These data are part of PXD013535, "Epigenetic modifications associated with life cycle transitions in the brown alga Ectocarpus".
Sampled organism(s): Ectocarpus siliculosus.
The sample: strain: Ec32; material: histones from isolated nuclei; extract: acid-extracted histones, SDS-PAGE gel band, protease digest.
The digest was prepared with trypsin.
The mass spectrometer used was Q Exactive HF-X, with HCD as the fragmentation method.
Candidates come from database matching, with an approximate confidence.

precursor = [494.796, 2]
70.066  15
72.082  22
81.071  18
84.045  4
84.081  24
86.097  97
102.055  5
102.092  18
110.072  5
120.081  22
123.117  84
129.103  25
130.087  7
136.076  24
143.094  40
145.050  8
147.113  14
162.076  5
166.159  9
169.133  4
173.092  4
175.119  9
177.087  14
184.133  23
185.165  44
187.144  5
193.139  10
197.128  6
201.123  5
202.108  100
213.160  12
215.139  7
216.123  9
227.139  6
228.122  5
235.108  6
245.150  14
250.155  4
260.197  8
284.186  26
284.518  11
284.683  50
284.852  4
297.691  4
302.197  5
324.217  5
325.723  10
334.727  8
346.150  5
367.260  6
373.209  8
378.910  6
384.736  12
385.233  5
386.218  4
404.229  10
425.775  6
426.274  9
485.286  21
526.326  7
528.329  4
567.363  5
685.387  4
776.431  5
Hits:
* IVGFKAPVSA, 0.90
Modified residues: none
Molecular formula: C47H77N11O12
Calculated mass: 987.5753 Da
Cleavages seen: 3 of 9
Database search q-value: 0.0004
Order not fixed by the main ion series: I1-V2, G3-A6, P7-V8, S9-A10
Labelled peaks:
- 70.066: immonium P
- 72.082: immonium V
- 84.081: immonium K-17
- 86.097: immonium L/I
- 120.081: immonium F
- 177.087: y2
- 185.165: a2
- 213.160: b2
- 373.209: y4
- 404.229: int GFKA
- 776.431: y8